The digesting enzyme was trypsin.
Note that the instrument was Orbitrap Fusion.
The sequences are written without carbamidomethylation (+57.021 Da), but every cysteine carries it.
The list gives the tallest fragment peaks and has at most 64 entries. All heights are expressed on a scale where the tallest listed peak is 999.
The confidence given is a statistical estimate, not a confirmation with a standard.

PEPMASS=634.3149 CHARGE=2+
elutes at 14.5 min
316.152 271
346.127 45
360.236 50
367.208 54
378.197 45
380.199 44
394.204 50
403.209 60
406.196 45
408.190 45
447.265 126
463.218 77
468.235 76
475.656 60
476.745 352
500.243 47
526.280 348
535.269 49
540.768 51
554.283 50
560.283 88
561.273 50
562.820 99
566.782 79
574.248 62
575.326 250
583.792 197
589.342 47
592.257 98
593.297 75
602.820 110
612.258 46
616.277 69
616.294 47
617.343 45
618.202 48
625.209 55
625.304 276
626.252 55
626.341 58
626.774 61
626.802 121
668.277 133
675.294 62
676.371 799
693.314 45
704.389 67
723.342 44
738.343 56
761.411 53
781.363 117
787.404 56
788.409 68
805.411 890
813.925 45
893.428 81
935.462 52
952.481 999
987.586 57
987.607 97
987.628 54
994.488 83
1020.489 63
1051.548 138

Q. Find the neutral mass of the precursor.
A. Neutral mass: 1266.615 Da; formula: (m/z − 1.00728) × 2.

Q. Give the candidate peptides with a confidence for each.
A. TDVFETQSGKR, probability 0.99

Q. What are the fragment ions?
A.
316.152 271 b3
346.127 45 ?
360.236 50 y3
367.208 54 ?
378.197 45 ?
380.199 44 ?
394.204 50 y7-H2O^2
403.209 60 y7^2
406.196 45 ?
408.190 45 ?
447.265 126 y4
463.218 77 b4
468.235 76 y8-NH3^2
475.656 60 ?
476.745 352 y8^2
500.243 47 ?
526.280 348 y9^2
535.269 49 ?
540.768 51 ?
554.283 50 ?
560.283 88 ?
561.273 50 ?
562.820 99 ?
566.782 79 ?
574.248 62 b5-H2O
575.326 250 y5
583.792 197 y10^2
589.342 47 ?
592.257 98 b5
593.297 75 ?
602.820 110 ?
612.258 46 ?
616.277 69 ?
616.294 47 ?
617.343 45 ?
618.202 48 ?
625.209 55 ?
625.304 276 p-H2O^2
626.252 55 ?
626.341 58 ?
626.774 61 ?
626.802 121 ?
668.277 133 ?
675.294 62 b6-H2O
676.371 799 y6
693.314 45 b6
704.389 67 ?
723.342 44 ?
738.343 56 ?
761.411 53 ?
781.363 117 ?
787.404 56 y7-H2O
788.409 68 ?
805.411 890 y7
813.925 45 ?
893.428 81 ?
935.462 52 y8-NH3
952.481 999 y8
987.586 57 ?
987.607 97 ?
987.628 54 ?
994.488 83 ?
1020.489 63 ?
1051.548 138 y9

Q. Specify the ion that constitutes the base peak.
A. Peak m/z 952.481 -> y8: the last 8 residues (FETQSGKR), charge 1+.